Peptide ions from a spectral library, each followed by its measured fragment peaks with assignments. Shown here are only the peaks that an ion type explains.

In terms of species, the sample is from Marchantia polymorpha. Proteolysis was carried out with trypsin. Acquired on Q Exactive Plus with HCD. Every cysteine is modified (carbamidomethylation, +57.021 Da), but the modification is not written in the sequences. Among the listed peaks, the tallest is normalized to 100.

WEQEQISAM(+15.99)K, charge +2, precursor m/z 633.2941
101.0708	20	immonium Q
129.1021	28	y1-H2O
130.0858	14	y1-NH3
147.1125	27	y1
159.0912	100	immonium W
258.1086	10	internal EQ
288.1327	35	a2
294.1477	24	y2
316.1279	52	b2
365.1837	17	y3
388.2181	24	y4-CH4SO
444.1856	14	b3
452.2162	76	y4
466.7278	22	y8-H2O++
501.3030	11	y5-CH4SO
565.3008	25	y5
624.7808	18	p-NH3++
676.3324	13	y6-NH3
693.3579	20	y6
758.4045	19	y7-CH4SO
822.3984	34	y7
886.4604	31	y8-CH4SO
933.4356	26	y8-NH3
950.4610	52	y8
1015.4998	15	y9-CH4SO
1079.4989	31	y9
Est. probability: 0.99